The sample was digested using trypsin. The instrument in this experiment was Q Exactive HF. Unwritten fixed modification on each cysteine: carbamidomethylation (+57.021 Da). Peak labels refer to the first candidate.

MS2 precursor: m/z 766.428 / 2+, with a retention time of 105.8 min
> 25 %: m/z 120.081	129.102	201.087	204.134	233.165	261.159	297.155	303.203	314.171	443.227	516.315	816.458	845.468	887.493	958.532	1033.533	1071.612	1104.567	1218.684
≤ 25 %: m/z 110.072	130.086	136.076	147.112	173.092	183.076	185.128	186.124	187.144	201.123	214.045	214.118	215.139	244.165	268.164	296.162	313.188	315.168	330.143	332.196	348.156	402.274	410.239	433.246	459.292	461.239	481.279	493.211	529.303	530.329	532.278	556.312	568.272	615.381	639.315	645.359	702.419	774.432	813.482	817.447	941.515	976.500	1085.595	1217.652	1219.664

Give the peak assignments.
y1 +K 147.11
y2 +G 204.13
y3 +V 303.20
y4 +V 402.27
y5 +G 459.29
y6 +G 516.32
y7 +V 615.38
y8 +S 702.42
y9 +N 816.46
y10 +A 887.49
y11 +A 958.53
y12 +L 1071.61
y13 +F 1218.68
b2 +EA 201.09
b3 +L 314.17
b4 +F 461.24
b6 +LA 645.36
y1-H2O 129.10
y1-NH3 130.09
y2-H2O 186.12
b2-H2O 183.08
b3-H2O 296.16
b4-H2O 443.23
b5-H2O 556.31
a2 173.09
a4 433.25
int(AL) 185.13
int(VGG) 214.12
int(LF-CO) 233.17
int(LF) 261.16
int(VGGV) 313.19
int(ALF) 332.20
imm(F) 120.08

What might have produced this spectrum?
EALFLAANSVGGVVGK - 99%

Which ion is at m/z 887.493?
Ion: y10. m/z: 887.493. Corresponds to the last 10 residues (ANSVGGVVGK), charge 1+.

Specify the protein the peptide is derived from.
L-lactate permease (lldP, A0AAI8QG37), residues 473 to 488.